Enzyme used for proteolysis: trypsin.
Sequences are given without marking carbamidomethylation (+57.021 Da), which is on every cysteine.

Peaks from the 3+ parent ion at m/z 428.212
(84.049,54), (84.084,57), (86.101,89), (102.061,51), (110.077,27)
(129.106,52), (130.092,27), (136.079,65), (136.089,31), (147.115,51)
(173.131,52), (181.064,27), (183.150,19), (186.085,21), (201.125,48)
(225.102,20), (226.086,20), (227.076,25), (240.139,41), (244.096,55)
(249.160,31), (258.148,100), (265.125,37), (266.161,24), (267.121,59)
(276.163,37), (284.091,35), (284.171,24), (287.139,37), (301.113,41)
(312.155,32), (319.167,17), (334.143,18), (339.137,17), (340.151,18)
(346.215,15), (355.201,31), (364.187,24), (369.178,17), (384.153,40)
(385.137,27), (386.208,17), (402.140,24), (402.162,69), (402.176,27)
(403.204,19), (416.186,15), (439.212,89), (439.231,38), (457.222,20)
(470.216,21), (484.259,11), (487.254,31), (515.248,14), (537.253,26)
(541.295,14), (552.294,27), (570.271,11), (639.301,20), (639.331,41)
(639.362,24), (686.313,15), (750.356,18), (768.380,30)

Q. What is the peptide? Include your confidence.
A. {"TGQDIESLYEK": "99%"}

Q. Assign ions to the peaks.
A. y(1) at 147.12, y(2) at 276.16, y(3) at 439.21, y(4) at 552.29, y(5) at 639.33, y(6) at 768.38, b(3) at 287.14, b(4) at 402.16, b(5) at 515.25, y(2)-H2O at 258.15, y(6)-H2O at 750.36, b(4)-H2O at 384.15, b(4)-NH3 at 385.14, a(5) at 487.25, internal GQD at 301.11, internal SLY at 364.19, immonium Y at 136.08

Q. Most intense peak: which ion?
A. m/z 258.148 is y(2)-H2O: the last 2 residues (EK), charge 1+ after loss of water.